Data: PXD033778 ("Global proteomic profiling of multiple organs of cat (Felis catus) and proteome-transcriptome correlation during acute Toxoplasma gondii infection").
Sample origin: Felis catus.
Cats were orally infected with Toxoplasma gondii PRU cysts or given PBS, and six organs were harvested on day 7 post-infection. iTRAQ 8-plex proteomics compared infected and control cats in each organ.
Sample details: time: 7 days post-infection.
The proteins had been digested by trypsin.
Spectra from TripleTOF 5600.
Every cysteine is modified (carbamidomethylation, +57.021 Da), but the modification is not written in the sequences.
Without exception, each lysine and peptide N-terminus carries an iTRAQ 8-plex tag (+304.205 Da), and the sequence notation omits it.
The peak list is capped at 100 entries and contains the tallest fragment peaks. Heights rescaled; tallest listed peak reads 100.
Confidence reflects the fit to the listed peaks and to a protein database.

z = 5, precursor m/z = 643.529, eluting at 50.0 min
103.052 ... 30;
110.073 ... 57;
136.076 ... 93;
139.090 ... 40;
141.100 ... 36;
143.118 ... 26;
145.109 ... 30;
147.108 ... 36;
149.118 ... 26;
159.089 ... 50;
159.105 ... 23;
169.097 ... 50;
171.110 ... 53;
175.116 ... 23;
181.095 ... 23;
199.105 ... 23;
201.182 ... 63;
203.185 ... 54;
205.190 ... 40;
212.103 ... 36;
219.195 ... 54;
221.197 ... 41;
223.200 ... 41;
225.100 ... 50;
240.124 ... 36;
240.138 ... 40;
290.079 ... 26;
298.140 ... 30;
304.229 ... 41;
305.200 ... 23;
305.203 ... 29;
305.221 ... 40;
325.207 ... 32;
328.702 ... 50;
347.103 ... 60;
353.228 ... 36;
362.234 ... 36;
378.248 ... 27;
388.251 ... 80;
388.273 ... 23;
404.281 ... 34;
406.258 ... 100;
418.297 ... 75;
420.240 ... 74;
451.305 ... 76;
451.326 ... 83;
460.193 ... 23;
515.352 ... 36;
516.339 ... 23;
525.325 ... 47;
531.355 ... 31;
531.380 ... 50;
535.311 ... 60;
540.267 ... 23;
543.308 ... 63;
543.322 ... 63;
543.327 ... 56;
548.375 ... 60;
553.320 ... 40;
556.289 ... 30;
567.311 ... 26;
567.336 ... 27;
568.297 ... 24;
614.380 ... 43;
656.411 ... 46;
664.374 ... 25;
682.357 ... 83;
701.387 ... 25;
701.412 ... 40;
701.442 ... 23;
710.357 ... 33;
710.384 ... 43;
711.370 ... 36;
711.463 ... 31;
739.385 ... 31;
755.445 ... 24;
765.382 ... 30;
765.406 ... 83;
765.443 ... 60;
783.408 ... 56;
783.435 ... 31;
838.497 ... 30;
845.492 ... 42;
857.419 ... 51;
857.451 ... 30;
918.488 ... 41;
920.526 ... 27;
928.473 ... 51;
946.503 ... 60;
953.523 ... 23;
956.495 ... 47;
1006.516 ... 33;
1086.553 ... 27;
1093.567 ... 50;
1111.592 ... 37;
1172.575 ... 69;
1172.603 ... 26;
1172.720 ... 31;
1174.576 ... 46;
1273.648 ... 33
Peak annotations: 451.326 -> y1, 614.380 -> y2, 701.412 -> y3, 1111.592 -> y6, 556.289 -> y6^2, 406.258 -> b1, 553.320 -> b2, 783.408 -> b4, 1093.567 -> b6, 535.311 -> b2-H2O, 664.374 -> b3-H2O, 765.406 -> b4-H2O, 928.473 -> b5-H2O, 1172.603 -> b7-H2O, 1273.648 -> b8-H2O, 525.325 -> a2, 347.103 -> internal CEG, 110.073 -> imm(H), 136.076 -> imm(Y), 159.089 -> imm(W)
Putative peptide: TFETYFPTPAALCEGIWSHSYK
Conf.: very likely
Molecular formula: C136[13C]14H217N33[15N]2O41S
Intensity explained: 25%
Cleavages seen: 8 of 21
Organism: Felis catus
Order not shown by the fragments: E3-T4, Y5-F6, P7-I16, W17-H19